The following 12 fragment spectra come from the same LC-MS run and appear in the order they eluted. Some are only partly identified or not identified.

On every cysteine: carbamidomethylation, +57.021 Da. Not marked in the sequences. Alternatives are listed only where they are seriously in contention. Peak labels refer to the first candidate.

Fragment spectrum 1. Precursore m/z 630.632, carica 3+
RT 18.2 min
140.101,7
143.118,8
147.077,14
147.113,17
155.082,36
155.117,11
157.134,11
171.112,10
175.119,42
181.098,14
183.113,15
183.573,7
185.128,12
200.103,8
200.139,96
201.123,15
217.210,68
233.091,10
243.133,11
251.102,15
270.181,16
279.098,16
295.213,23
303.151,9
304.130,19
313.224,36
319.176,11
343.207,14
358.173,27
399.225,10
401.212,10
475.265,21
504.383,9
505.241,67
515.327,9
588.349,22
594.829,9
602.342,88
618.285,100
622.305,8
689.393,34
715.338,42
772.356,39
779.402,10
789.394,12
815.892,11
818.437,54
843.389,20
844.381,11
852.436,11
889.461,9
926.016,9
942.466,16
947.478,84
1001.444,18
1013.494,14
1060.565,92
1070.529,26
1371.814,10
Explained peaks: none made
Leading candidate: unknown
Measured neutral mass: 1888.874 Da
Part of the spectrum fits: AKIEETITQAR, charge 2, m/z 630.35; its peaks: 175.119 (y(1)) | 200.139 (b(2)) | 313.224 (b(3)) | 475.265 (y(4)) | 588.349 (y(5)) | 689.393 (y(6)) | 818.437 (y(7)) | 947.478 (y(8)) | 1060.565 (y(9))

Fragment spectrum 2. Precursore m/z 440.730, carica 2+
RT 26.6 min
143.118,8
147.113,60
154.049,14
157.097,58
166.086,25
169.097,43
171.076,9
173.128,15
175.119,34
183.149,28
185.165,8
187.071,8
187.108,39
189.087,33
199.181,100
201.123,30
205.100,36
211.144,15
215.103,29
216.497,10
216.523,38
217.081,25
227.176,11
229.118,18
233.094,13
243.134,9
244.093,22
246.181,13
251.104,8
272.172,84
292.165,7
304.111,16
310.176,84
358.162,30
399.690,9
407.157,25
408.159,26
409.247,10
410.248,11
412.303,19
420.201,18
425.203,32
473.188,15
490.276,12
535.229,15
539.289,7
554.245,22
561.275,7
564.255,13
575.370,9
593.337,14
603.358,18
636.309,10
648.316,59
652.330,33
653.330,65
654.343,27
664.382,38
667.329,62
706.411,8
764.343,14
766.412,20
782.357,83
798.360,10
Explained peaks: 175.119 (y(1) +R) | 593.337 (y(5)) | 664.382 (y(6) +A) | 217.081 (b(2) +TD) | 189.087 (a(2))
Leading candidate: TDAGFTLR
Confidence: 0.30
Alternatives: none
Measured neutral mass: 879.445 Da

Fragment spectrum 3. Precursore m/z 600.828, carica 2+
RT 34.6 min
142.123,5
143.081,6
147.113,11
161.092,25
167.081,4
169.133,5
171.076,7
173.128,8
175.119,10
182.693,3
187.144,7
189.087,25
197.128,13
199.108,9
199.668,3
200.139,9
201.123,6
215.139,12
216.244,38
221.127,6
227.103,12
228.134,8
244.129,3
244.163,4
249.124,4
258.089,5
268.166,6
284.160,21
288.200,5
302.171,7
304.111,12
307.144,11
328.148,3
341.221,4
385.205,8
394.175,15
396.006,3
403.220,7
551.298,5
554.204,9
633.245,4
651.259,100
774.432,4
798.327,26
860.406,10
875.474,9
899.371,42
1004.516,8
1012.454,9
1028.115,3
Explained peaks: 147.113 (y(1) +K) | 774.432 (y(7)) | 875.474 (y(8) +T) | 1004.516 (y(9) +E) | 551.298 (y(10)^2 +P) | 197.128 (b(2) +VP) | 169.133 (a(2))
Leading candidate: VPETASLNLEK
Confidence: 0.70
Alternatives: none
Measured neutral mass: 1199.641 Da
Probably mixed in: TSITFPCSCK, charge 2, m/z 600.77; its peaks: 189.087 (b(2)) | 302.171 (b(3)) | 307.144 (y(2)) | 394.175 (y(3)) | 403.220 (b(4)) | 554.204 (y(4)) | 651.259 (y(5)) | 798.327 (y(6)) | 899.371 (y(7)) | 1012.454 (y(8))

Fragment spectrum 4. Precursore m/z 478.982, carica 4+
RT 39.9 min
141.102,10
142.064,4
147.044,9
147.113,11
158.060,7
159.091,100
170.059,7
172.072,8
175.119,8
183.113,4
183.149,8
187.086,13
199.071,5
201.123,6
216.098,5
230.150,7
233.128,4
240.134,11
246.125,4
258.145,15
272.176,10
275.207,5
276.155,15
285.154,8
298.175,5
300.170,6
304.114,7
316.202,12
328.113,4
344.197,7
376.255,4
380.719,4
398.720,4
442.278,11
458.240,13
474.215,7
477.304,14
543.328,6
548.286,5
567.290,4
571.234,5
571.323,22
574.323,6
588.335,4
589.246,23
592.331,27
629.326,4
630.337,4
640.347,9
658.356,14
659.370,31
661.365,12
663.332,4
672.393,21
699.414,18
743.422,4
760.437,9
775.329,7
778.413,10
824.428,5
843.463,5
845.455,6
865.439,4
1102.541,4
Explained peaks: 175.119 (y(1) +R) | 272.176 (y(2) +P) | 442.278 (y(4) +LG) | 398.720 (y(8)^2) | 778.413 (y(8)-H2O)
Leading candidate: VDSPGLTESCAAAPDLGPR
Confidence: 0.30
Alternatives: none
Measured neutral mass: 1911.899 Da

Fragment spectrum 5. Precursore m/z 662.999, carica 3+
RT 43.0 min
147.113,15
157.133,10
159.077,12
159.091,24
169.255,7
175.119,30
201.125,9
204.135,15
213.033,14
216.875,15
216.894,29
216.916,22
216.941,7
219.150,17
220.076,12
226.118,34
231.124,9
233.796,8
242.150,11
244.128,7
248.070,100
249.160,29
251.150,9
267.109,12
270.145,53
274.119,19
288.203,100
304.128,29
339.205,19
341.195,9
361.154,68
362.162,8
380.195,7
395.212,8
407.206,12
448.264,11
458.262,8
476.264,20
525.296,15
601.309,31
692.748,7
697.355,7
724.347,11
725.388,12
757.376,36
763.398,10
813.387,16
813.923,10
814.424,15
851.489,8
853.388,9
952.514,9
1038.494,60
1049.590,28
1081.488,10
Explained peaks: 175.119 (y(1) +R) | 601.309 (y(6)) | 813.387 (y(8) +PD) | 1038.494 (y(10) +PQ) | 757.376 (y(14)^2) | 813.923 (y(15)^2 +L) | 248.070 (b(2) +SC) | 361.154 (b(3) +L) | 220.076 (a(2)) | 339.205 (internal LPQ) | 476.264 (internal PQLH) | 814.424 (y(15)^2 M+1)
Leading candidate: SCLLPQLHPQPDSGPQGR
Confidence: 0.90
Alternatives: none
Intensity explained: 37%
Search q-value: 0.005
Measured neutral mass: 1985.975 Da

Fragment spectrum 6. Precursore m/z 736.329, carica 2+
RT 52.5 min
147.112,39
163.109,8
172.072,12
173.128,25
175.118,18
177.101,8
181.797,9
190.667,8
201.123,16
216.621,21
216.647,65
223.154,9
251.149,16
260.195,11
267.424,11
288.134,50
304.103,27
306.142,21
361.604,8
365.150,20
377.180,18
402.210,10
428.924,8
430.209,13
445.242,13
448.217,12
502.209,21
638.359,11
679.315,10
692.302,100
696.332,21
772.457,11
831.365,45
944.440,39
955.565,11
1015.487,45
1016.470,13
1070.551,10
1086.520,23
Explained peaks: none made
Leading candidate: no confident match
Measured neutral mass: 1470.643 Da

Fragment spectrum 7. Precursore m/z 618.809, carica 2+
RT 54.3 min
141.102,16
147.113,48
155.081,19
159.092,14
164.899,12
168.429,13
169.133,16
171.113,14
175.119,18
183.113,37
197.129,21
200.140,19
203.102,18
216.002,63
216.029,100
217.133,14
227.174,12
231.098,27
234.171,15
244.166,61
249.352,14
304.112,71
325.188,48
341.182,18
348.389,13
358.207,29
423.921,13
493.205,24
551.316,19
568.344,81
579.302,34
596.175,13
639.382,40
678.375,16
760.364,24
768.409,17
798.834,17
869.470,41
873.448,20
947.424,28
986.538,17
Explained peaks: none made
Leading candidate: none found
Measured neutral mass: 1235.603 Da

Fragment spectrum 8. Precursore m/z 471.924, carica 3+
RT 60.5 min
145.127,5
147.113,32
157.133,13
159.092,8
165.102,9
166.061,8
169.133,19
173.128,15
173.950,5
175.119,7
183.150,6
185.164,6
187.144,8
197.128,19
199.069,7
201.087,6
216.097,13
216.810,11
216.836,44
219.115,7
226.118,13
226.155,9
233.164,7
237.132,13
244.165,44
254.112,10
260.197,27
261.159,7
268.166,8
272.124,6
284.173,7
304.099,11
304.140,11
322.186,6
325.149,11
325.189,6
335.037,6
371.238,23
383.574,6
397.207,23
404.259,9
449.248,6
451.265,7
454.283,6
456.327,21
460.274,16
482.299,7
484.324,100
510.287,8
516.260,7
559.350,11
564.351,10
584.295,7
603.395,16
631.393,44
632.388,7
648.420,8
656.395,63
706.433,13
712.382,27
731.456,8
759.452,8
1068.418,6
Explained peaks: 147.113 (y(1) +K) | 284.173 (y(2) +H) | 516.260 (y(4) +MT) | 712.382 (y(6) +PV) | 201.087 (b(2) +EA) | 272.124 (b(3) +A) | 254.112 (b(3)-H2O) | 325.149 (b(4)-H2O)
Leading candidate: EAAAFLVPVMTHK
Confidence: 0.75
Alternatives: none
Measured neutral mass: 1412.750 Da

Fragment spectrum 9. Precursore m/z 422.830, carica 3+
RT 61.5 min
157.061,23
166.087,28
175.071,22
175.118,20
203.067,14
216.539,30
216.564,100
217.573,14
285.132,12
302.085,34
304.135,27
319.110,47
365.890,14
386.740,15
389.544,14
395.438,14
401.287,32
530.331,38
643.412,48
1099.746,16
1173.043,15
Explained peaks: none made
Leading candidate: ESCGFDYCTK
Confidence: 0.50
Alternatives: none
Measured neutral mass: 1265.468 Da

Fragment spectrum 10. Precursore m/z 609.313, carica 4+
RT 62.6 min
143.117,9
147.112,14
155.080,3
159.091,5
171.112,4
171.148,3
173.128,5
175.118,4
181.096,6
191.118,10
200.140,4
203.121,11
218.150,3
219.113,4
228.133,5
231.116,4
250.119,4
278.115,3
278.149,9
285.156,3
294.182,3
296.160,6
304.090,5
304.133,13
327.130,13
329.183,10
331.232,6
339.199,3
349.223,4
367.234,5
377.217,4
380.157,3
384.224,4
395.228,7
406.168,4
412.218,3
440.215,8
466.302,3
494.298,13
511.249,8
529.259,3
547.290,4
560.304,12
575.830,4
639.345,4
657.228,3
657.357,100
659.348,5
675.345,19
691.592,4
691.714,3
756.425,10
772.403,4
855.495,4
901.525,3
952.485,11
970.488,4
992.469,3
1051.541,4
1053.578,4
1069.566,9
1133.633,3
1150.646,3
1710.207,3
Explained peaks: none made
Leading candidate: unknown
Measured neutral mass: 2433.223 Da

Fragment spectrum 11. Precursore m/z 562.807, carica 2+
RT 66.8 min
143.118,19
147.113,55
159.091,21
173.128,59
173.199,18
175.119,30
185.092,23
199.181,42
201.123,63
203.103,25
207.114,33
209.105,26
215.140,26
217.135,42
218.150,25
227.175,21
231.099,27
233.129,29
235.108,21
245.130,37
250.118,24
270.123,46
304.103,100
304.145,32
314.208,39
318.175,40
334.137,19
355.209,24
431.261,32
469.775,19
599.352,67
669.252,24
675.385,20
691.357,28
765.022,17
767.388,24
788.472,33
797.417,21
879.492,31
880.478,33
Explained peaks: none made
Leading candidate: no reliable match
Measured neutral mass: 1123.599 Da

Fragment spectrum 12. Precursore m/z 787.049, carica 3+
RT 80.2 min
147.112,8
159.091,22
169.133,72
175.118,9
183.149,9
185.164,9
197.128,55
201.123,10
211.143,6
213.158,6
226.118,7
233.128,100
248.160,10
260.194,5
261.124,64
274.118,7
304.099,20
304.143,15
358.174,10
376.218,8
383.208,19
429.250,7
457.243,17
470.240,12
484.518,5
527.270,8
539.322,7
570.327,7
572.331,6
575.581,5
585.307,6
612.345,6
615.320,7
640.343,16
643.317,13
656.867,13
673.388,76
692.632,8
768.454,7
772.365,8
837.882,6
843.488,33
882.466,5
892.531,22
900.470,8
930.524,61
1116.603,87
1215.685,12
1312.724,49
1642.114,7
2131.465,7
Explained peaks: none made
Leading candidate: unassigned
Measured neutral mass: 2358.125 Da

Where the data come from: Origin (species): Bos taurus. Sample conditions: material: anterior pituitary; time: 21 weeks of age. The peptides come from proteins digested with trypsin. The peptide ions were fragmented by HCD; the mass spectrometer was Q Exactive HF.